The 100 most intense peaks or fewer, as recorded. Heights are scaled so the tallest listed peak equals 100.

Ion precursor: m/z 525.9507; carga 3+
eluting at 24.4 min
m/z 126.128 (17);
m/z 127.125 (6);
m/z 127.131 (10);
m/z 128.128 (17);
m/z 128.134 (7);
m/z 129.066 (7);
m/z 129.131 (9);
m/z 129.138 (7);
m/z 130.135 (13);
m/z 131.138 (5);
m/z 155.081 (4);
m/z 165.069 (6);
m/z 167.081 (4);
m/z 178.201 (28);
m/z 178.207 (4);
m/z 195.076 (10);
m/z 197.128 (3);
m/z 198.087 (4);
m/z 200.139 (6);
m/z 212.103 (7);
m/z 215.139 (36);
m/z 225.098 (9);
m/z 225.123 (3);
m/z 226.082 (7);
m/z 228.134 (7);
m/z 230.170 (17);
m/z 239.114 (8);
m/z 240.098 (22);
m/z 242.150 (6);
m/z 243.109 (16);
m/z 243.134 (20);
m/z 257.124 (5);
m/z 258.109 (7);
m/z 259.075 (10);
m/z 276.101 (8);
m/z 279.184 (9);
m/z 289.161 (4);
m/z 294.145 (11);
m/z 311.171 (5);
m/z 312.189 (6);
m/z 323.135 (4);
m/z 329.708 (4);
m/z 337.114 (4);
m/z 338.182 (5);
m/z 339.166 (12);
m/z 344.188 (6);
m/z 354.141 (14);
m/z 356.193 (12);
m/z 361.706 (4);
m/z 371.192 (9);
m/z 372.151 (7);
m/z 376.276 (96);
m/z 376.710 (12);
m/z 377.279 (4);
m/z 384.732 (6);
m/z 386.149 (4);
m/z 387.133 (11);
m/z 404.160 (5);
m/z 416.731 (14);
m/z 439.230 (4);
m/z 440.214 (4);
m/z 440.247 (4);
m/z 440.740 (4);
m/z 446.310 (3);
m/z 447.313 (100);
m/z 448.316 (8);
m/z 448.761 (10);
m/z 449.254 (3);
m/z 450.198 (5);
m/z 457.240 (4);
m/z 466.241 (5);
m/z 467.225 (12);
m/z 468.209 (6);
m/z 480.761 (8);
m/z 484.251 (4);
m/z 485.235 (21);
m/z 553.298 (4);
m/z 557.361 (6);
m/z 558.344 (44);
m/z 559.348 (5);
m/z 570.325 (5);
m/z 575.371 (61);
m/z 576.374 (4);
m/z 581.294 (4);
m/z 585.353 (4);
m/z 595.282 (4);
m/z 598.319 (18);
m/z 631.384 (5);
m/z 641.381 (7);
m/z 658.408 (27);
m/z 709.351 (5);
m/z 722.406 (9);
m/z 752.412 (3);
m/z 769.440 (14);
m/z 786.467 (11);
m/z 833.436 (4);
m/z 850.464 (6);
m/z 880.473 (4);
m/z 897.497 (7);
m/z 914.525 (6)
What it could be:
1) LEQNLQQM[Oxidation]QAK[TMT6plex], near certain
Formula: C63[13C]4H115N18[15N]O22S
Theoretical neutral mass: 1574.8289 Da
Precursor error: +0.8 ppm
Intensity explained: 70%
Cleavages seen: 9 of 10
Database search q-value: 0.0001
Species: Mus musculus
Neutral mass: 1574.830 Da
Stretches of unproven order: L1-E2
Identified fragments: 447.313 = y2; 376.276 = y1; 575.371 = y3; 558.344 = y3-NH3; 215.139 = a2; 658.408 = y4-CH4SO; 240.098 = internal EQ-H2O; 485.235 = b4; 243.134 = b2; 598.319 = b5; 230.170 = whole tag; 128.128 = reporter ion; 126.128 = reporter ion; 243.109 = internal QN; 354.141 = internal EQN-H2O; 130.135 = reporter ion; 467.225 = b4-H2O; 356.193 = internal QNL; 786.467 = y5-CH4SO; 127.131 = reporter ion; 722.406 = y4; 371.192 = b3; 129.131 = reporter ion; 276.101 = internal QM[Oxidation]; 448.316 = y2 13C; 258.109 = internal EQ; 228.134 = internal NL; 128.134 = reporter ion; 372.151 = internal EQN; 129.138 = reporter ion; 242.150 = internal LQ; 557.361 = y3-H2O; 468.209 = b4-NH3; 127.125 = reporter ion; 914.525 = y6-CH4SO; 200.139 = internal NL-CO; 850.464 = y5; 709.351 = b6-NH3; 131.138 = reporter ion; 257.124 = internal QQ; 559.348 = y3-NH3 13C; 570.325 = a5; 404.160 = internal QQM[Oxidation]; 833.436 = y5-NH3; 377.279 = y1 13C; 581.294 = b5-NH3; 329.708 = y4-CH4SO++; 361.706 = y4++; 457.240 = a4; 576.374 = y3 13C; 484.251 = internal QNLQ; 225.123 = b2-H2O

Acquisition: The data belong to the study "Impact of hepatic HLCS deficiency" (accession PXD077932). Sample origin: Mus musculus. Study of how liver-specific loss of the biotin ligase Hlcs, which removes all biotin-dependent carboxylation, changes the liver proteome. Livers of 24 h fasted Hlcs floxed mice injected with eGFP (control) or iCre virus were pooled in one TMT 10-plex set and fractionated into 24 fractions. The sample: run type: fraction series; material: liver; genotype: Hlcs floxed; time: 24 h fasted; tmt mix: eGFP-injected control and iCre-injected Hlcs liver knockout; fraction: 8. Digestion protease: trypsin. Mass spectrometer: Orbitrap Fusion Lumos. Fragmentation method: HCD.